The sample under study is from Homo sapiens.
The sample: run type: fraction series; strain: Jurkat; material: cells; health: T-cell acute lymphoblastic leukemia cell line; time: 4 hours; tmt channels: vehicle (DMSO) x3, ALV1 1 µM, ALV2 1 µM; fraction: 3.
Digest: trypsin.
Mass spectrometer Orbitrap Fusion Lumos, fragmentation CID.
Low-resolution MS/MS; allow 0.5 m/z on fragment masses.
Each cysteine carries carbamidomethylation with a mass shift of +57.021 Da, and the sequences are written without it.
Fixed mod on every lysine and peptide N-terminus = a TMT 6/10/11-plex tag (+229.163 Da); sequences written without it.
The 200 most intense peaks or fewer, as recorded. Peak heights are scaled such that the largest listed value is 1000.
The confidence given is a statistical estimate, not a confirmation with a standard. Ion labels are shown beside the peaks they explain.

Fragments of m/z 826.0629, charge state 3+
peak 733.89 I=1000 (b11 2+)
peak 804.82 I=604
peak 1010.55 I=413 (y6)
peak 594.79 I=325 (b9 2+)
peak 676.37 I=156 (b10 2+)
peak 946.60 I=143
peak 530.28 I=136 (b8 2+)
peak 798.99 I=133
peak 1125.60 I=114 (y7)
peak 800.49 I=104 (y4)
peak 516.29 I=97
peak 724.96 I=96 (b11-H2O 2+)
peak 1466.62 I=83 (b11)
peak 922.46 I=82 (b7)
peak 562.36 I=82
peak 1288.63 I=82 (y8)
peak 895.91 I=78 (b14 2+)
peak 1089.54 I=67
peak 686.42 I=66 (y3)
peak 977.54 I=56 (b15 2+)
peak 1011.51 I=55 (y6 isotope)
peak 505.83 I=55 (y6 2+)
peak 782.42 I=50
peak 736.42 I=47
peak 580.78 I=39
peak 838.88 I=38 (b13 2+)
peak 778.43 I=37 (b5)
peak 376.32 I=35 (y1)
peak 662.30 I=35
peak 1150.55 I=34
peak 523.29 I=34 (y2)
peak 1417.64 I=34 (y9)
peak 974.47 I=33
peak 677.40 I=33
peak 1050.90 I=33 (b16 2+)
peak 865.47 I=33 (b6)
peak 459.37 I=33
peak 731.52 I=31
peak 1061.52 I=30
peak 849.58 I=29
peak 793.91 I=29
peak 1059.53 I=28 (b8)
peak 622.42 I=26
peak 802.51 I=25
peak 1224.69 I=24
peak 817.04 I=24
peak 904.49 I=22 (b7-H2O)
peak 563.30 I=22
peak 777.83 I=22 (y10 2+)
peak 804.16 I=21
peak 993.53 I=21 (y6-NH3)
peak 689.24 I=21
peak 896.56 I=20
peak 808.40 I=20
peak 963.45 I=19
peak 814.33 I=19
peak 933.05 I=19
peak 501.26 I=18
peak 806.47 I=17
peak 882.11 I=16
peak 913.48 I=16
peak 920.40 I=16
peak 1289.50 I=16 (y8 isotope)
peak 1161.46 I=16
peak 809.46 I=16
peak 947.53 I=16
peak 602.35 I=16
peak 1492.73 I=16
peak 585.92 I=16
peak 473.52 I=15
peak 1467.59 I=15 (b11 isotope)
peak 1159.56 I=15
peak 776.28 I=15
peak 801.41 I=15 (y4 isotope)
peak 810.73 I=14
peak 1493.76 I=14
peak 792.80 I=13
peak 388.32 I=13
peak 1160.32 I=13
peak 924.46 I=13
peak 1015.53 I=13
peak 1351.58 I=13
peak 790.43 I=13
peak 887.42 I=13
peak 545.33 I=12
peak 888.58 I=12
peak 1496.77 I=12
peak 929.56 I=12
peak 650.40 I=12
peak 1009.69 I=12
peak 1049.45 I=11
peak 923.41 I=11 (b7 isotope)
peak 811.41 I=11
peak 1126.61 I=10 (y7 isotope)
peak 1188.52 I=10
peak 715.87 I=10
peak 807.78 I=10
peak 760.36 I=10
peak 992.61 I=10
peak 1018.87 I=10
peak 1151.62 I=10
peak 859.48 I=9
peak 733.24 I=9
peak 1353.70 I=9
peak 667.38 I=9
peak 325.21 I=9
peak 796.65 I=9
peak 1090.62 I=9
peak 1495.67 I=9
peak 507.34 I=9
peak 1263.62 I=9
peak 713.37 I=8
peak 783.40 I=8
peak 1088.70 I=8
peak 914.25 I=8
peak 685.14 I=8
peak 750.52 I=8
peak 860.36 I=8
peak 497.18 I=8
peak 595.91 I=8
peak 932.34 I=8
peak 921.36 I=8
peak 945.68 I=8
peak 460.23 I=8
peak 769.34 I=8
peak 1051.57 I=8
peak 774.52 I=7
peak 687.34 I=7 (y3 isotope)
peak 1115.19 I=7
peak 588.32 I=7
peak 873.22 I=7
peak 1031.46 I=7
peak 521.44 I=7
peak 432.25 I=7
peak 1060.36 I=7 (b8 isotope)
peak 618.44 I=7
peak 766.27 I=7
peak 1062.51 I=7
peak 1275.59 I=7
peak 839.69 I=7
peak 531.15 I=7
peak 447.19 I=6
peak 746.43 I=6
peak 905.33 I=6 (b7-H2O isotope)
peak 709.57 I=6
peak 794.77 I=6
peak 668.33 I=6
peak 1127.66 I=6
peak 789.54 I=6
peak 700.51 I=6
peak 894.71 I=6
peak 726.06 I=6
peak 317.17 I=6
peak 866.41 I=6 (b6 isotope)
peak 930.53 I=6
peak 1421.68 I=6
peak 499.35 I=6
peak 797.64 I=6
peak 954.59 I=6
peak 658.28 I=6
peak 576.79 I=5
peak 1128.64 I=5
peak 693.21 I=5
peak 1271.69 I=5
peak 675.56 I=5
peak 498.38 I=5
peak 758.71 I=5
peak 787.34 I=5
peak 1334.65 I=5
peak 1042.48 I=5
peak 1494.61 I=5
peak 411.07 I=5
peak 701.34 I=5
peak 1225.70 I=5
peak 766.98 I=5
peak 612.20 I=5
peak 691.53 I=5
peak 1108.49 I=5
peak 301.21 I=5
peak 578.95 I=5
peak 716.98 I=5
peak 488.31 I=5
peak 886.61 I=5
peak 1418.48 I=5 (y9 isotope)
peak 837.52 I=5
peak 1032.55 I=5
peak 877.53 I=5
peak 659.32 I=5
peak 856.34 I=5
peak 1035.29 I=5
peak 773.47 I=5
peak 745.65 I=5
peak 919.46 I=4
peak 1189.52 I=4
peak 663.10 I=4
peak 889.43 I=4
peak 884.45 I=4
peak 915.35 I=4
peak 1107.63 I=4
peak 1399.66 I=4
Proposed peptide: AMMSQSGHEYDPINYM[+15.9949]K
Match probability: 99%
Other candidates: -
Formula: C101[13C]8H168N24[15N]2O33S3
Precursor error: +1.2 ppm
Species: Homo sapiens